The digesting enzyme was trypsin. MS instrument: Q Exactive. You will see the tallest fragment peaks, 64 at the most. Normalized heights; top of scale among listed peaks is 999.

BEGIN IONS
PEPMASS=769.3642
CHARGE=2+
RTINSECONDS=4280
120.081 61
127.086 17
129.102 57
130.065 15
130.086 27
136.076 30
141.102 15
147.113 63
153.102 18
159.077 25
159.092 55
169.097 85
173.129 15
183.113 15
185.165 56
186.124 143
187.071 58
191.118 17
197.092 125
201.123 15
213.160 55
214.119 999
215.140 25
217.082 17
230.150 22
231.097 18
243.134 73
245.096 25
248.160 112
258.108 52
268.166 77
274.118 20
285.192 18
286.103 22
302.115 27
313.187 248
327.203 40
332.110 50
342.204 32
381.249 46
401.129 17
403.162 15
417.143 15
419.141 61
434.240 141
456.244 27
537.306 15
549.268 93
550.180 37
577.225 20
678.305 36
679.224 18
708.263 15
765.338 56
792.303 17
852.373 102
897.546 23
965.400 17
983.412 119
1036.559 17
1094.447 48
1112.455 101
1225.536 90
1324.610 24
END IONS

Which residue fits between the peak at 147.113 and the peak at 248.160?
The residue matching the gap of 101.047 is threonine (T), residue mass 101.048.

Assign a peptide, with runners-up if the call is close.
VNVLEMSSEDWTK
Assignment confidence: near certain, 99%

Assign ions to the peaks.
{"y1": 147.113, "y2": 248.160, "y3": 434.240, "y4": 549.268, "y5": 678.305, "y6": 765.338, "y7": 852.373, "y8": 983.412, "y9": 1112.455, "y10": 1225.536, "y11": 1324.610, "b2": 214.119, "b3": 313.187, "y1-18": 129.102, "y1-17": 130.086, "y2-18": 230.150, "y8-18": 965.400, "y9-18": 1094.447, "b2-17": 197.092, "b5-18": 537.306, "a2": 186.124, "a3": 285.192, "internal VL-28": 185.165, "internal VL": 213.160, "internal LE-28": 215.140, "internal SE": 217.082, "internal LE": 243.134, "internal DW-28": 274.118, "internal DW": 302.115, "internal NVL": 327.203, "internal SED": 332.110, "internal VLE": 342.204, "internal DWT": 403.162, "internal SSED": 419.141, "internal NVLE": 456.244, "imm(W)": 159.092}

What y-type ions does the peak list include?
y1, y2, y3, y4, y5, y6, y7, y8, y9, y10 and y11.

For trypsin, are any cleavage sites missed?
None.